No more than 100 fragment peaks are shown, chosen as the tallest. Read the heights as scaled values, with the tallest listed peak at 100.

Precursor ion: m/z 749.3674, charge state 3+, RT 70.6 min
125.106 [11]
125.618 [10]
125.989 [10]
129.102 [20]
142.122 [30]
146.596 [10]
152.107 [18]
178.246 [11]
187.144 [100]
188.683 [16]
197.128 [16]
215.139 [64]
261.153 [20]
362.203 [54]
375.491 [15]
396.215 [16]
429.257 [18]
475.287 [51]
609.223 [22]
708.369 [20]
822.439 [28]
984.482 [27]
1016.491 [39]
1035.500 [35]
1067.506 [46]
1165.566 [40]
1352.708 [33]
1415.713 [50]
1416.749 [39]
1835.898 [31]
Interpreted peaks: y2 (261.153); y3 (362.203); y4 (475.287); y7 (822.439); y10 (1165.566); y12 (1415.713); y12 2+ (708.369); y18 2+ (1016.491); b2 (215.139); y1-H2O (129.102); b2-H2O (197.128); b18-H2O 2+ (984.482); a2 (187.144)
ID: LTGDSEEVHIDDLM(ox)TVITNK, 0.90
Mods: oxidation on M14; Calculated monoisotopic mass: 2245.0784 Da; Precursor error: +0.9 ppm; Bonds covered: 7 of 19; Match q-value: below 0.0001; Organism: Staphylococcus aureus; Order not fixed by the main ion series: L1-T2, G3-V8, H9-I10, D11-L13, M14-V16, N19-K20

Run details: The specimen is from Staphylococcus aureus. Peptides were produced with trypsin as the protease. Spectra were acquired on Orbitrap Fusion Lumos.